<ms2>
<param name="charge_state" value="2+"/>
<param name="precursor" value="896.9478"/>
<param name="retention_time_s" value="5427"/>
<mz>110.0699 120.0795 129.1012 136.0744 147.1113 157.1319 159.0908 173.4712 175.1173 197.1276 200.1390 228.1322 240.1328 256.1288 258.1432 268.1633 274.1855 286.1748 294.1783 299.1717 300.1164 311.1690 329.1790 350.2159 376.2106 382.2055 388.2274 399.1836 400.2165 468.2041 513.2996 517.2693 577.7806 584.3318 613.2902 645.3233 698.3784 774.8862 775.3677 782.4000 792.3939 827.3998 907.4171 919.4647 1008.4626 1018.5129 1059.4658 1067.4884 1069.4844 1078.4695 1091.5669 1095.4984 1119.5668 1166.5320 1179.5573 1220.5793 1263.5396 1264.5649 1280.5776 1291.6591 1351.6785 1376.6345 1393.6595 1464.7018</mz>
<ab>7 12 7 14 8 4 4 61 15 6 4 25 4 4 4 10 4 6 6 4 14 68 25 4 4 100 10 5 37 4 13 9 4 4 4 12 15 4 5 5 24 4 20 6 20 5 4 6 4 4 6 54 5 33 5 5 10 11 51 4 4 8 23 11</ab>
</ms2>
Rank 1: (+43.01)-ALTALNASTDFQENVR
P(correct): 90%
Not ruled out: none close
PTMs: carbamylation on the N-terminus; Elemental formula: C75H121N23O28; Precursor mass error: +3.3 ppm; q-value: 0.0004; From protein: MABP domain-containing protein (ROHU_029279, A0A498M030); Neutral mass: 1791.881 Da
Ions assigned: y1 175.1173, y2 274.1855, y3 388.2274, y4 517.2693, y5 645.3233, y6 792.3939, y7 907.4171, y8 1008.4626, y9 1095.4984, y10 1166.5320, y11 1280.5776, y12 1393.6595, y13 1464.7018, b2 228.1322, b3 329.1790, b4 400.2165, b5 513.2996, b7 698.3784, y6-NH3 775.3677, y9-NH3 1078.4695, y11-NH3 1263.5396, y12-NH3 1376.6345, b3-H2O 311.1690, b4-H2O 382.2055, a2 200.1390, internal LTA-H2O 268.1633, internal LTA 286.1748, internal ALN 299.1717, immonium F 120.0795

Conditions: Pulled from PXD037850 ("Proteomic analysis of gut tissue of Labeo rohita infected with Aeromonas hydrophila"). The sample originates from Labeo rohita. Digestion was done with trypsin. Fragment spectra were generated by HCD and measured on Orbitrap Fusion.